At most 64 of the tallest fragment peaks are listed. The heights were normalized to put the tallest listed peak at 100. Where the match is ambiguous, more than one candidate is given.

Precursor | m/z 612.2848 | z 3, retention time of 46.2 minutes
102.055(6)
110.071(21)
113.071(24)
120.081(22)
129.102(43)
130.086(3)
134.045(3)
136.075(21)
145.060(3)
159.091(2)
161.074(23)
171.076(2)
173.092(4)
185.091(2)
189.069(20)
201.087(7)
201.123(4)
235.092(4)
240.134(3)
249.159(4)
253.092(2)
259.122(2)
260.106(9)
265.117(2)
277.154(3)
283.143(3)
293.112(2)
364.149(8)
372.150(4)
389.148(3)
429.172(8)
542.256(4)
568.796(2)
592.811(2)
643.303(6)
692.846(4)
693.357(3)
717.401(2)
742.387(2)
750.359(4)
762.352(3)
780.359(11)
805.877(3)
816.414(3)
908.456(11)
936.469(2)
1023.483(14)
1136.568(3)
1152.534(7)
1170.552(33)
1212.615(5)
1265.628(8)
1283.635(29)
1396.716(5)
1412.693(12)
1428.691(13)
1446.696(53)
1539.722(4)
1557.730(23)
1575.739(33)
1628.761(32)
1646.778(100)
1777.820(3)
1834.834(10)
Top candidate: GMAEYLFDKHTLGHSE - 0.99
Mods: none | Formula: C81H119N21O26S | Calculated monoisotopic mass: 1833.8356 Da | Explained intensity: 78% | Backbone bonds with an ion: 14 of 15 | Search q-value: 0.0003 | Precursor neutral mass: 1833.833 Da
Annotated peaks: imm(E) = 102.055 | imm(H) = 110.071 | imm(F) = 120.081 | imm(Y) = 136.075 | a2 = 161.074 | AE-CO internal = 173.092 | b2 = 189.069 | AE internal = 201.087 | y2 = 235.092 | YL-CO internal = 249.159 | b3 = 260.106 | EY-CO internal = 265.117 | YL internal = 277.154 | EY internal = 293.112 | AEY internal = 364.149 | y3 = 372.150 | b4 = 389.148 | y4 = 429.172 | y5 = 542.256 | y6 = 643.303 | y7-H2O = 762.352 | y7 = 780.359 | y8 = 908.456 | y9 = 1023.483 | y10-H2O = 1152.534 | y10 = 1170.552 | y11-H2O = 1265.628 | y11 = 1283.635 | y12-H2O = 1428.691 | y12 = 1446.696 | y13-H2O = 1557.730 | y13 = 1575.739 | y14-H2O = 1628.761 | y14 = 1646.778 | y15 = 1777.820 | prec = 1834.834

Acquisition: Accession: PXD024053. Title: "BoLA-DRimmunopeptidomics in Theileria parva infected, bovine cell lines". The sample comes from Bos taurus. The samples were not digested with a protease.